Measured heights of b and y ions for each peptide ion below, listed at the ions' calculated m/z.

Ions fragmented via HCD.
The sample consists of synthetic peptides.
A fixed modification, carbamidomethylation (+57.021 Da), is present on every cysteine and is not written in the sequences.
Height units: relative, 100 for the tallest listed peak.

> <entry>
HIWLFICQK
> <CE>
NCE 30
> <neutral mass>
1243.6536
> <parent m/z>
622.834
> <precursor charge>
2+
1. [147.11, 15] = y1
2. [251.15, 69] = b2
3. [275.17, 6] = y2
4. [435.20, 34] = y3
5. [437.23, 11] = b3
6. [548.29, 14] = y4
7. [550.31, 10] = b4
8. [695.35, 22] = y5
9. [697.38, 17] = b5
10. [808.44, 21] = y6
11. [810.47, 9] = b6
12. [970.50, 3] = b7
13. [994.52, 100] = y7
14. [1107.60, 19] = y8
//

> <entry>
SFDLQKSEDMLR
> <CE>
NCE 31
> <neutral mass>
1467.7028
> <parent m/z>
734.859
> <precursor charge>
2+
1. [175.12, 21] = y1
2. [235.11, 19] = b2
3. [288.20, 4] = y2
4. [350.13, 100] = b3
5. [419.24, 30] = y3
6. [439.72, 6] = y7^2+
7. [463.22, 17] = b4
8. [503.75, 4] = y8^2+
9. [534.27, 13] = y4
10. [560.29, 19] = y9^2+
11. [591.28, 6] = b5
12. [617.81, 34] = y10^2+
13. [663.31, 13] = y5
14. [691.34, 11] = y11^2+
15. [750.35, 85] = y6
16. [806.40, 2] = b7
17. [878.44, 83] = y7
18. [1006.50, 47] = y8
19. [1050.47, 6] = b9
20. [1119.58, 13] = y9
21. [1234.61, 17] = y10
//

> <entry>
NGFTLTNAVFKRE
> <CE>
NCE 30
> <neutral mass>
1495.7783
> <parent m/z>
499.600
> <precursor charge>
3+
1. [148.06, 32] = y1
2. [172.07, 27] = b2
3. [290.17, 5] = y4^2+
4. [304.16, 12] = y2
5. [319.14, 22] = b3
6. [375.22, 5] = y6^2+
7. [432.24, 17] = y7^2+
8. [482.76, 65] = y8^2+
9. [539.31, 57] = y9^2+
10. [579.32, 34] = y4
11. [589.83, 100] = y10^2+
12. [663.36, 24] = y11^2+
13. [678.39, 22] = y5
14. [691.88, 38] = y12^2+
15. [749.43, 12] = y6
16. [863.47, 21] = y7
17. [964.52, 26] = y8
18. [1077.61, 5] = y9
//

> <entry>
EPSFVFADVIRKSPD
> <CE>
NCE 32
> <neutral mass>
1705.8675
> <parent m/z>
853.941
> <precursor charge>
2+
1. [227.10, 5] = b2
2. [231.10, 33] = y2
3. [318.13, 12] = y3
4. [446.22, 5] = y4
5. [461.20, 8] = b4
6. [500.77, 2] = y9^2+
7. [560.27, 10] = b5
8. [574.31, 9] = y10^2+
9. [602.33, 13] = y5
10. [623.84, 5] = y11^2+
11. [697.38, 4] = y12^2+
12. [707.34, 2] = b6
13. [715.41, 8] = y6
14. [738.90, 4] = b13^2+
15. [740.89, 5] = y13^2+
16. [789.42, 8] = y14^2+
17. [814.48, 24] = y7
18. [929.51, 29] = y8
19. [1000.54, 47] = y9
20. [1147.61, 100] = y10
21. [1246.68, 29] = y11
22. [1389.75, 2] = b12
23. [1393.75, 6] = y12
24. [1476.78, 2] = b13
25. [1480.78, 5] = y13
//

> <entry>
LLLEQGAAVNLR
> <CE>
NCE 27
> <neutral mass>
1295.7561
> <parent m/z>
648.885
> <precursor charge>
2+
1. [175.12, 5] = y1
2. [227.18, 79] = b2
3. [288.20, 4] = y2
4. [340.26, 21] = b3
5. [402.25, 19] = y3
6. [414.74, 14] = y8^2+
7. [469.30, 15] = b4
8. [479.26, 5] = y9^2+
9. [501.31, 17] = y4
10. [535.80, 22] = y10^2+
11. [572.35, 27] = y5
12. [592.34, 7] = y11^2+
13. [597.36, 11] = b5
14. [643.39, 20] = y6
15. [654.38, 3] = b6
16. [700.41, 100] = y7
17. [725.42, 2] = b7
18. [796.46, 3] = b8
19. [828.47, 85] = y8
20. [895.52, 1] = b9
21. [957.51, 72] = y9
22. [1070.60, 54] = y10
23. [1183.68, 3] = y11
//

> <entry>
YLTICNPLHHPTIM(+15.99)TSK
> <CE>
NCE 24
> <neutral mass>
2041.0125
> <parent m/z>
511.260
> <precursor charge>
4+
1. [277.15, 17] = b2
2. [378.20, 2] = b3
3. [397.21, 9] = y7^2+
4. [426.56, 4] = y11^3+
5. [465.74, 2] = y8^2+
6. [517.92, 6] = y13^3+
7. [534.27, 6] = y9^2+
8. [555.61, 9] = y14^3+
9. [589.30, 100] = y15^3+
10. [590.81, 2] = y10^2+
11. [625.31, 1] = b10^2+
12. [626.99, 20] = y16^3+
13. [639.34, 14] = y11^2+
14. [696.36, 7] = y6
15. [776.37, 26] = y13^2+
16. [793.41, 3] = y7
17. [832.92, 3] = y14^2+
//

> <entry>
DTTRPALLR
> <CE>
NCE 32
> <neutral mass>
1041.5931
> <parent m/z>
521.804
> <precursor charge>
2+
1. [175.12, 39] = y1
2. [217.08, 5] = b2
3. [285.19, 3] = y5^2+
4. [288.20, 2] = y2
5. [363.24, 1] = y6^2+
6. [378.21, 1] = b7^2+
7. [401.29, 1] = y3
8. [413.77, 5] = y7^2+
9. [434.75, 1] = b8^2+
10. [464.29, 100] = y8^2+
11. [472.32, 1] = y4
12. [474.23, 10] = b4
13. [569.38, 45] = y5
14. [642.32, 4] = b6
15. [755.40, 19] = b7
16. [868.49, 19] = b8
//